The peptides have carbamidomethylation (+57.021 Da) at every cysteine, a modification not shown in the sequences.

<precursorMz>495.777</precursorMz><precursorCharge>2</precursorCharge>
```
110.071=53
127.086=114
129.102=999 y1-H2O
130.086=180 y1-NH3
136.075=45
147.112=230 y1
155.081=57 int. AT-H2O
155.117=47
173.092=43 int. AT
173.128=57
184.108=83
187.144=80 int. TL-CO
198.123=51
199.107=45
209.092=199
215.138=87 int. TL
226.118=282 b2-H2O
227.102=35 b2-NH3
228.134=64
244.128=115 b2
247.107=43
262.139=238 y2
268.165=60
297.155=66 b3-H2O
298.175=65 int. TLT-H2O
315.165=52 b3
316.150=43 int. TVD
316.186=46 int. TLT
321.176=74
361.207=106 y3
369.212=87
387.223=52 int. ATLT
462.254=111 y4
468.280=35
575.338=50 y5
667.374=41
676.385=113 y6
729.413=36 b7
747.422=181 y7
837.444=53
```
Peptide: DKATLTVDK, probability 99%
Formula: C42H75N11O16; Backbone bonds with an ion: 7 of 8; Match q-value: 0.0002

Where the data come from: Source species: Rattus norvegicus. The sample: method: nanoLC-MS/MS, data-dependent acquisition, label-free. The protease here was trypsin.